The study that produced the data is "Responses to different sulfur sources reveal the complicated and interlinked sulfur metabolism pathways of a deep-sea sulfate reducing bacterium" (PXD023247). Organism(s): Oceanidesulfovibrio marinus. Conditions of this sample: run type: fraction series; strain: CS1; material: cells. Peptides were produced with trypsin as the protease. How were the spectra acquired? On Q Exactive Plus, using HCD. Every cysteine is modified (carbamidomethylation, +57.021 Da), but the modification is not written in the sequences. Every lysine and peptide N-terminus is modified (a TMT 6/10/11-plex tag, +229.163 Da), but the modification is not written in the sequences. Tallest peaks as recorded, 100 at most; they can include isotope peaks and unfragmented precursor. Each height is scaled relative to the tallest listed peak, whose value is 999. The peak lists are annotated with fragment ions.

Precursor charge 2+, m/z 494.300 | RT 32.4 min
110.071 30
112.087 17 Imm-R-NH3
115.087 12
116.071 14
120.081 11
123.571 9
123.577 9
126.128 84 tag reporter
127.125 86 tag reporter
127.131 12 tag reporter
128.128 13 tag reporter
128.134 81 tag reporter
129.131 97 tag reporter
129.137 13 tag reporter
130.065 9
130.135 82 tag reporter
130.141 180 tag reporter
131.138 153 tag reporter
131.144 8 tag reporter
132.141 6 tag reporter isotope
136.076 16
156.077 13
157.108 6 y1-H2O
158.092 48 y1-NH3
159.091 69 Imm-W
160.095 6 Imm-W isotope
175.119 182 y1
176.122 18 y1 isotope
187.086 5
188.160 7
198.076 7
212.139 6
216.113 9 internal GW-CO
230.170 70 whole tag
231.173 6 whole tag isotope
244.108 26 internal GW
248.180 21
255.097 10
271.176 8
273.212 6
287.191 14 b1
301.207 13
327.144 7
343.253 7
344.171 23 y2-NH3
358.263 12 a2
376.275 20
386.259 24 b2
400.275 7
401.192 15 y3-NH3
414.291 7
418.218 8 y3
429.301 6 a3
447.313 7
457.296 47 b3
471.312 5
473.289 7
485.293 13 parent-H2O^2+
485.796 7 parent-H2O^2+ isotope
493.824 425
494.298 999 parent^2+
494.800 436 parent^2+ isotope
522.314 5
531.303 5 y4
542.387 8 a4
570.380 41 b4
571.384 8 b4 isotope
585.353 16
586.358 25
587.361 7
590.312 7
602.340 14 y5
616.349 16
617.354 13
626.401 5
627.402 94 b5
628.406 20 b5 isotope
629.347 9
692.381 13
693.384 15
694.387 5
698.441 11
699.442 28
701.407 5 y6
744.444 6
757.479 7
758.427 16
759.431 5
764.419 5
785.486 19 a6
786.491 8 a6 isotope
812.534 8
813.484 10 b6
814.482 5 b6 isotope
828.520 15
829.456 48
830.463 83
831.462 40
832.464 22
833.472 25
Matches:
1. GVALGWR	very high, 99%
Modifications: only the fixed ones | Formula: C43[13C]4H75N12[15N]O10 | Measured neutral mass: 986.585 Da | Order not shown by the fragments: none